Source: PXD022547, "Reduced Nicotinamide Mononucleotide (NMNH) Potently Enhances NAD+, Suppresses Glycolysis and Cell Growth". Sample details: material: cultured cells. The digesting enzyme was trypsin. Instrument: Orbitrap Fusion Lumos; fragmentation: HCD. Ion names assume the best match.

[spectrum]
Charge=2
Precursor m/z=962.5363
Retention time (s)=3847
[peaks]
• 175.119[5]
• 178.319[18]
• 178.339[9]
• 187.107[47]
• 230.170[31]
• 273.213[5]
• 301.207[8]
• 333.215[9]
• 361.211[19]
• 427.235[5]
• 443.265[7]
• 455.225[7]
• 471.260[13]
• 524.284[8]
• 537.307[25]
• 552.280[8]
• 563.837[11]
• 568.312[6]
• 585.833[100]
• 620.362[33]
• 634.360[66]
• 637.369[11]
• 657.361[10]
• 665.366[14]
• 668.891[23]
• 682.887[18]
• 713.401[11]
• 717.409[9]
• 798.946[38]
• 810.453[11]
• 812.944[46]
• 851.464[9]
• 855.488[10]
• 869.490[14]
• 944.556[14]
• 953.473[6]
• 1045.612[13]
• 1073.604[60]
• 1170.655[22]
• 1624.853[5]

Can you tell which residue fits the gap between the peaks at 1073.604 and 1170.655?
The observed gap, 97.051, agrees with the residue mass of proline (P), 97.053.

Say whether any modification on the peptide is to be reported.
Affirmative: a TMT 6/10/11-plex tag on the N-terminus and a TMT 6/10/11-plex tag on K4.

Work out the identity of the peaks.
- 187.107: y2 +PA
- 657.361: y6
- 851.464: y8 +PP
- 361.211: b1 +(tmt)-M
- 944.556: b4 +PEK(tmt)
- 1073.604: b5 +E
- 1170.655: b6 +P
- 585.833: b6^2
- 634.360: b7^2 +P
- 682.887: b8^2 +P
- 812.944: b10^2 +PY
- 869.490: b11^2 +L
- 333.215: a1
- 1045.612: a5
- 455.225: int(PPPY)
- 471.260: int(PPYL)
- 552.280: int(PPPPY)
- 568.312: int(PPPYL)
- 665.366: int(PPPPYL)
- 713.401: int(PEK(tmt)E)
- 810.453: int(PEK(tmt)EP)
- 230.170: tag ion

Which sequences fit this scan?
(tmt)-MPEK(tmt)EPPPPYLPA, 0.99

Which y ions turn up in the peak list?
y2, y6 and y8.

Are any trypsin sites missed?
1 in total, after K4.

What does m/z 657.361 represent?
Peak at m/z 657.361, assigned y6: the last 6 residues (PPYLPA), charge 1+.